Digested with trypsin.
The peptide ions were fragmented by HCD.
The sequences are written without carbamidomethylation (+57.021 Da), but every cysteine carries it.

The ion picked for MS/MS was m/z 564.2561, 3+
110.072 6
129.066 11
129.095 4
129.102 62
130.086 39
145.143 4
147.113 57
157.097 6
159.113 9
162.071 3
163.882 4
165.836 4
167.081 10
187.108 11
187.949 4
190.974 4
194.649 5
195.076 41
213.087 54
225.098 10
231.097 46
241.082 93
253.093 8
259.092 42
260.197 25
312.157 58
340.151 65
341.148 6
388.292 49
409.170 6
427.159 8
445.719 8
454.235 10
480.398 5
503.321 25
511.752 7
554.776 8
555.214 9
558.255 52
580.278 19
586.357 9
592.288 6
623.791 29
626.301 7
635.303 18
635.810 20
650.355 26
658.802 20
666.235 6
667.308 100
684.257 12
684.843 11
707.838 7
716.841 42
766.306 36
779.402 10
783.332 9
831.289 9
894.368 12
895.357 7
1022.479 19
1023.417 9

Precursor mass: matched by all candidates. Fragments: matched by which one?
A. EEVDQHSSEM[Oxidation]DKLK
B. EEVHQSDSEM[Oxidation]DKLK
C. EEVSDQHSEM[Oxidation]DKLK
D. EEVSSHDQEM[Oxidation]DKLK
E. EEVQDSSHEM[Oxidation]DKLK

EEVSSHDQEM[Oxidation]DKLK (D). Totals of matched b and y ions: 10 for A, 10 for B, 11 for C, 14 for D and 10 for E.

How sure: almost certain, 99%
Peak assignments:
110.07  imm. H
129.10  y1-H2O
130.09  y1-NH3
147.11  y1
159.11  int(VS-CO)
187.11  int(VS)
194.65  y3++
225.10  int(SH)
231.10  a2
241.08  b2-H2O
253.09  int(HD)
259.09  b2
260.20  y2
340.15  b3-H2O
388.29  y3
427.16  int(SSHD)
445.72  y7-NH3++
454.24  y7++
503.32  y4
558.26  p-H2O+++
580.28  y9++
586.36  y5-CH4SO
623.79  y10++
650.36  y5
667.31  y11++
684.84  y12-CH4SO++
707.84  y12-H2O++
716.84  y12++
766.31  b7-H2O
779.40  y6
894.37  b8-H2O
1022.48  y8